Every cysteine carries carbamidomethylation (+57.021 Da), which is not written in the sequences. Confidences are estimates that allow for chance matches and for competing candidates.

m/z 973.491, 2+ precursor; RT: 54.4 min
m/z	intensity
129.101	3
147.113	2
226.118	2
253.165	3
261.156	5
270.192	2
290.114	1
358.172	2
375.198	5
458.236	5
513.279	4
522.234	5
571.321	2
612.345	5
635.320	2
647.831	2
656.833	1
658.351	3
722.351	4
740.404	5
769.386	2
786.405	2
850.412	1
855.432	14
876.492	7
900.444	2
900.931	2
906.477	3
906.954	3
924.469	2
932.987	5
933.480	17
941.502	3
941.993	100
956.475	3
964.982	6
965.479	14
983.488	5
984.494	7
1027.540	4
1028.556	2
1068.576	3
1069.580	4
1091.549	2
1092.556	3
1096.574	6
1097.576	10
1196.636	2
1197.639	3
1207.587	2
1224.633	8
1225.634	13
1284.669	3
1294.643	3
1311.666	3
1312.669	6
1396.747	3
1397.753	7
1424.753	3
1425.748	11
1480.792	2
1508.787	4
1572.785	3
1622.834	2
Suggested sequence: LRNEVQDQLQSLM[+15.9949]NNK (prob. 99%)
Chemical formula: C79H136N26O29S
Calculated monoisotopic mass: 1944.9687 Da
Intensity explained: 39%
Cleavages seen: 13 of 15
Source protein: SLH domain-containing protein (KIW84_012805, A0A9D5BIE7)
Protein positions: 757-772
Precursor neutral mass: 1944.967 Da
Peak assignments:
129.101	3	y1-18
147.113	2	y1
226.118	2	?
253.165	3	b2-17
261.156	5	y2
270.192	2	b2
290.114	1	?
358.172	2	y3-17
375.198	5	y3
458.236	5	y4-64
513.279	4	b4
522.234	5	y4
571.321	2	y5-64
612.345	5	b5
635.320	2	y5
647.831	2	b11-17^2
656.833	1	?
658.351	3	y6-64
722.351	4	y6
740.404	5	b6
769.386	2	?
786.405	2	b13^2
850.412	1	y7
855.432	14	b7
876.492	7	?
900.444	2	b15^2
900.931	2	?
906.477	3	?
906.954	3	?
924.469	2	?
932.987	5	?
933.480	17	?
941.502	3	?
941.993	100	?
956.475	3	?
964.982	6	prec-17^2
965.479	14	b8-18
983.488	5	b8
984.494	7	?
1027.540	4	?
1028.556	2	?
1068.576	3	a9
1069.580	4	a9 M+1
1091.549	2	y9
1092.556	3	y9 M+1
1096.574	6	b9
1097.576	10	?
1196.636	2	a10
1197.639	3	?
1207.587	2	?
1224.633	8	b10
1225.634	13	?
1284.669	3	?
1294.643	3	b11-17
1311.666	3	b11
1312.669	6	?
1396.747	3	a12
1397.753	7	?
1424.753	3	b12
1425.748	11	?
1480.792	2	?
1508.787	4	?
1572.785	3	?
1622.834	2	?

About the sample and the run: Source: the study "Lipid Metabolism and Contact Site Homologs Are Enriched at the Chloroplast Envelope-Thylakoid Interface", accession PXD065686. In terms of species, the sample is from Lathyrus oleraceus. Conditions of this sample: material: chloroplast membrane fraction; extract: sucrose gradient membrane fraction, in-gel tryptic digest. Protease for the digest: trypsin. Acquisition was done on Orbitrap Eclipse.